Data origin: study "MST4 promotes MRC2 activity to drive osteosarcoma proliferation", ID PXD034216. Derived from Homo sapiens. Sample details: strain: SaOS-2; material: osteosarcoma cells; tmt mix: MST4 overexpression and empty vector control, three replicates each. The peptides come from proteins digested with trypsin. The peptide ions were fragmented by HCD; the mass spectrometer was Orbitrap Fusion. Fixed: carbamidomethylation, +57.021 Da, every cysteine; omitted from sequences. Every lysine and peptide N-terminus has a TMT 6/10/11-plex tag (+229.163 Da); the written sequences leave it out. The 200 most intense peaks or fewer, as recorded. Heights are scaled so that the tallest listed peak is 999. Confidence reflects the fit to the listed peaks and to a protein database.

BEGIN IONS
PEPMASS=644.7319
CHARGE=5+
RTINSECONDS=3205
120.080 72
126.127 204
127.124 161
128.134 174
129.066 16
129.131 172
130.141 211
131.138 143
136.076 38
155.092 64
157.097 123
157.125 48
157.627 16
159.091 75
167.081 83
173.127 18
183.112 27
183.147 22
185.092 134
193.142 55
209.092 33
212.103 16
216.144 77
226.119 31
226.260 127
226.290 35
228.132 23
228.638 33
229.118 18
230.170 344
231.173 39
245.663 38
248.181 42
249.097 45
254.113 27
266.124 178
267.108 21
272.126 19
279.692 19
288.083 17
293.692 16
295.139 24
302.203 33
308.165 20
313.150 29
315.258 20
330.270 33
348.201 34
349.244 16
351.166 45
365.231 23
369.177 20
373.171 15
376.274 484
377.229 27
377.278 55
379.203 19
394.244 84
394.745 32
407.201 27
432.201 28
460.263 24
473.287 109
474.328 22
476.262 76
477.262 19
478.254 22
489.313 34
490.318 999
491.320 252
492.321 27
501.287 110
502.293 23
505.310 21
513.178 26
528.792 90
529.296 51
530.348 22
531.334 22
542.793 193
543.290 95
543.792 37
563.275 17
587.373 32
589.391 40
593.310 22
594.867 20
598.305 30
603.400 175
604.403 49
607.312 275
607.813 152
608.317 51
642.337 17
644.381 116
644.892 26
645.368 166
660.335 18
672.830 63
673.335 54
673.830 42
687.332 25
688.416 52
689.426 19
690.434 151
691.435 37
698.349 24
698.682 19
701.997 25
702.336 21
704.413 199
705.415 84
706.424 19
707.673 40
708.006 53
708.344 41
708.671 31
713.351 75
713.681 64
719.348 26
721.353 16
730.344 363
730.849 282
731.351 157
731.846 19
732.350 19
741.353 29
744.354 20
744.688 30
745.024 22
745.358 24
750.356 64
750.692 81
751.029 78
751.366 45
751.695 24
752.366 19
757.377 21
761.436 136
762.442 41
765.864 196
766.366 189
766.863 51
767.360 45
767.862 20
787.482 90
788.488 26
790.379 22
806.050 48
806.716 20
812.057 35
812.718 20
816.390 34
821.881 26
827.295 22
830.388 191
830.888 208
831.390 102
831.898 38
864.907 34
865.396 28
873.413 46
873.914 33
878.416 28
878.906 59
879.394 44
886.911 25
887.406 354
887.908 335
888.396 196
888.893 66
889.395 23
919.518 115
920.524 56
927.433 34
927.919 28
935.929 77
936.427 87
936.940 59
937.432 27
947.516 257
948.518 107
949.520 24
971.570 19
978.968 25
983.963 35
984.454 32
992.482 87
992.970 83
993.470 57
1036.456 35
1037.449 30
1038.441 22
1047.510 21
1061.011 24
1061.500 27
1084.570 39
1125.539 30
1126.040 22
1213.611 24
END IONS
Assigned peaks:
376.27: y1
245.66: y2++
603.40: y3
302.20: y3++
690.43: y4
787.48: y5
394.24: y5++
971.57: y7
490.32: b2
589.39: b3
704.41: b4
761.44: b5
947.52: b6
1084.57: b7
542.79: b7++
1213.61: b8
607.31: b8++
672.83: b9++
730.34: b10++
765.86: b11++
830.39: b12++
887.41: b13++
935.93: b14++
992.48: b15++
1061.01: b16++
707.67: b16+++
750.36: b17+++
473.29: y2-NH3
293.69: y3-NH3++
598.31: b8-H2O++
721.35: b10-H2O++
878.42: b13-H2O++
878.91: b13-NH3++
927.43: b14-NH3++
983.96: b15-NH3++
349.24: a1
919.52: a6
157.10: int PS-CO
167.08: int PS-H2O
185.09: int PS
212.10: int NP
226.12: int QP
228.13: int LN
249.10: int HE-H2O
266.12: int HQ
267.11: int HE
272.13: int VDG
295.14: int QPS-H2O
313.15: int QPS
348.20: int PLH
369.18: int PSPS
476.26: int PLHQ
513.18: int HEMD
120.08: imm. F
159.09: imm. W
230.17: intact tag
126.13: reporter ion
127.12: reporter ion
128.13: reporter ion
129.13: reporter ion
130.14: reporter ion
131.14: reporter ion
231.17: intact tag isotope
377.28: y1 isotope
394.75: y5++ isotope
477.26: int PLHQ isotope
491.32: b2 isotope
492.32: b2 2nd isotope
543.29: b7++ isotope
543.79: b7++ 2nd isotope
604.40: y3 isotope
607.81: b8++ isotope
608.32: b8++ 2nd isotope
673.34: b9++ isotope
691.44: y4 isotope
705.42: b4 isotope
706.42: b4 2nd isotope
708.01: b16+++ isotope
708.34: b16+++ 2nd isotope
730.85: b10++ isotope
731.35: b10++ 2nd isotope
731.85: b10++ 3rd isotope
750.69: b17+++ isotope
751.03: b17+++ 2nd isotope
751.37: b17+++ 3rd isotope
762.44: b5 isotope
766.37: b11++ isotope
766.86: b11++ 2nd isotope
767.36: b11++ 3rd isotope
788.49: y5 isotope
830.89: b12++ isotope
831.39: b12++ 2nd isotope
831.90: b12++ 3rd isotope
887.91: b13++ isotope
920.52: a6 isotope
936.43: b14++ isotope
948.52: b6 isotope
949.52: b6 2nd isotope
Candidate: FIVDGWHEMDAENPLHQPSPSLNK
Match confidence: 0.99
Formula: C139[13C]8H221N35[15N]2O42S; Mass error: +0.2 ppm; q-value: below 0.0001; Observed mass: 3218.623 Da